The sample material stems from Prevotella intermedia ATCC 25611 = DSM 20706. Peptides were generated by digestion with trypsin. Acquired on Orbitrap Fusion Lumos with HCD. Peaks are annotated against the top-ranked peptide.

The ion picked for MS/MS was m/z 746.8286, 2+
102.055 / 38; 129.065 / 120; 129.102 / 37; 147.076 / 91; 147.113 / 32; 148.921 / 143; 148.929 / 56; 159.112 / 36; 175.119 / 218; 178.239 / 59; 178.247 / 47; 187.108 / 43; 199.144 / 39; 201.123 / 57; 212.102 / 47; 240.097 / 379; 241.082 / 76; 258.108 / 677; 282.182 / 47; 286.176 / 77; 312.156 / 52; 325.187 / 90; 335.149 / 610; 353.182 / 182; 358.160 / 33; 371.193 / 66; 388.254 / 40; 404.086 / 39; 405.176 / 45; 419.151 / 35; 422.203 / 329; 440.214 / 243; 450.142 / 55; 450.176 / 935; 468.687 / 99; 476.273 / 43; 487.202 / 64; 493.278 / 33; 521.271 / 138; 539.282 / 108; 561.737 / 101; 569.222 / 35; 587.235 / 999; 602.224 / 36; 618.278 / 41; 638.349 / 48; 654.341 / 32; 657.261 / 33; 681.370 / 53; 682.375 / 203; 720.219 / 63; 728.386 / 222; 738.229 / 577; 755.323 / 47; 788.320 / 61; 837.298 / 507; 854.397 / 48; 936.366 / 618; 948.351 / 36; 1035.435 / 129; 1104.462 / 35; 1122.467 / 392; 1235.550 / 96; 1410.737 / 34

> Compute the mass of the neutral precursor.
First m/z − 1.00728, then × 2: 1491.643 Da.

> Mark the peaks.
587.235	y4
450.176	y3
258.108	b2
936.366	y7
335.149	y2
738.229	y5
837.298	y6
1122.467	y9
240.097	b2-18
440.214	b4-18
175.119	y1
353.182	b3-18
1035.435	y8
539.282	b5-18
561.737	y9^2+
468.687	y7^2+
1235.550	y10
286.176	internal SVV
241.082	b2-17
371.193	b3
720.219	y5-18
201.123	internal IS
638.349	b6-18
187.108	internal SV
618.278	y10^2+
404.086	internal C(+47.98)HD
199.144	internal VV
102.055	a1
159.112	internal SV-28
569.222	y4-18
419.151	y6^2+
1104.462	y9-18

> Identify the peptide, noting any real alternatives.
EQISVVVC(+47.98)HDC(+57.02)R 90%

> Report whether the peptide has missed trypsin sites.
No missed sites.

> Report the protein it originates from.
Phosphoglucomutase (PIOMA14_II_0795, A0A0S3UPC1), residues 131 to 142 (other genes whose proteins hold it: 9).

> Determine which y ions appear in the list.
y1, y2, y3, y4, y5, y6, y7, y8, y9 and y10.